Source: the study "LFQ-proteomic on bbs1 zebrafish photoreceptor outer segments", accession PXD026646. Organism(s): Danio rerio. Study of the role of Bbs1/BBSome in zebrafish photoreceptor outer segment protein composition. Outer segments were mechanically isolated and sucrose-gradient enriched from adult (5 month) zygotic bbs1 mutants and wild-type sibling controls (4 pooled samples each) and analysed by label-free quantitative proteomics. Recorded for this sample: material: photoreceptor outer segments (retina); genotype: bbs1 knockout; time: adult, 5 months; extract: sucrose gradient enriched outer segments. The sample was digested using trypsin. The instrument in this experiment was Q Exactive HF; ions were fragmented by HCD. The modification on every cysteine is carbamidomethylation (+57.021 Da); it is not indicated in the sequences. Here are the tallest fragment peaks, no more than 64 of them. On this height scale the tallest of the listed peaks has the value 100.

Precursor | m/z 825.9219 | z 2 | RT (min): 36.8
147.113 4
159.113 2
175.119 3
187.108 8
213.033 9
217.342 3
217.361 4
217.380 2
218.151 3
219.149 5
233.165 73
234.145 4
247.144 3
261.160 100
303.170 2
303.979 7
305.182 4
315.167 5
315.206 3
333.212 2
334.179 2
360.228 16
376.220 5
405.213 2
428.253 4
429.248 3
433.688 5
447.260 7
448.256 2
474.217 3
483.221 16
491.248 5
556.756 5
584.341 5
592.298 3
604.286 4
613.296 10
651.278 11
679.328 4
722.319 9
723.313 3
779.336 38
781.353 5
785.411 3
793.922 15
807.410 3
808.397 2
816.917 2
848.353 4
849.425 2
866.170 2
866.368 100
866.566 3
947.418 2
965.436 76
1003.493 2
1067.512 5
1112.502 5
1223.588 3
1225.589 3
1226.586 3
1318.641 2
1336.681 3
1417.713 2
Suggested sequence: KADIGVAM[Oxidation]GISGSDVSK
Match confidence: 0.90
Modifications: oxidation on M8
Elemental formula: C68H119N19O26S
Calculated monoisotopic mass: 1649.8294 Da
Precursor mass error: -0.1 ppm
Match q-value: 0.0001
Ions assigned: p-CH4SO++ (793.922), b3 (315.167), b6 (584.341), y11 (1067.512), y1 (147.113), b4 (428.253), y2 (234.145), y7 (679.328), y13 (1223.588), y14 (1336.681), y3-H2O (315.206), y6 (592.298), p-H2O++ (816.917), y9 (849.425), b15 (1417.713), b14 (1318.641), y3 (333.212)